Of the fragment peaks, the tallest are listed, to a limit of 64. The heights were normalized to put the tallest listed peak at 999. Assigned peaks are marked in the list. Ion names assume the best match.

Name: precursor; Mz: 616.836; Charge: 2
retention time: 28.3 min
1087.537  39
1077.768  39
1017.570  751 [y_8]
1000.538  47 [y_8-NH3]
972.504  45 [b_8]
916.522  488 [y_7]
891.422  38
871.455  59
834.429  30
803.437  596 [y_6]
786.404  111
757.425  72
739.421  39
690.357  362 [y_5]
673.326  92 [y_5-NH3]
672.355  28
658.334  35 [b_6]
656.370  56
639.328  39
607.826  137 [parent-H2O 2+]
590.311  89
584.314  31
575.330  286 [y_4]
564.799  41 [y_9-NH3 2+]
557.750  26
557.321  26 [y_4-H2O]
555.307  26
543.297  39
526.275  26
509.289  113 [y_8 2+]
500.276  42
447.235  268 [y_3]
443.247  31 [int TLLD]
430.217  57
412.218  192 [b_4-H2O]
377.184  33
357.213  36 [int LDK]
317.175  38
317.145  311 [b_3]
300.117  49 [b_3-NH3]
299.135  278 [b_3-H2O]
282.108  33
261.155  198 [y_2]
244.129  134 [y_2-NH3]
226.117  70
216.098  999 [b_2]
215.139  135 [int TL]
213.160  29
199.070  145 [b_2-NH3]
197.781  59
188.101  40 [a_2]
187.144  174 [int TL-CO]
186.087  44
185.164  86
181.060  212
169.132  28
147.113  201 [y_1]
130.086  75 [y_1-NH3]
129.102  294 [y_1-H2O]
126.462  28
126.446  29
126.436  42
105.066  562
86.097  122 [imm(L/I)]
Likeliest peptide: SQTLLDKWNK
P(correct): 99%
Matched intensity: 75% | Protein: PWWP domain-containing protein (SMACR_04341, A0A8S9A1I4) | Residues: 517-526 | Precursor neutral mass: 1231.657 Da | Residues whose order the peaks leave open: S1-Q2

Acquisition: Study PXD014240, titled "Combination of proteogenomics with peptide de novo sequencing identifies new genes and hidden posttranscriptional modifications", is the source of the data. Derived from Sordaria macrospora. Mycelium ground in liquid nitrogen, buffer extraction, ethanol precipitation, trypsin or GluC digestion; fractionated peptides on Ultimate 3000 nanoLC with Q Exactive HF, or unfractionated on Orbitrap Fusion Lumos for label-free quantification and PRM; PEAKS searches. Conditions of this sample: strain: R19027 (wild type); genotype: wild type; genome: PRJNA391581; material: mycelium; time: 7 days; medium: BMM liquid medium; method: trypsin digestion, pH 8. The proteins had been digested by trypsin.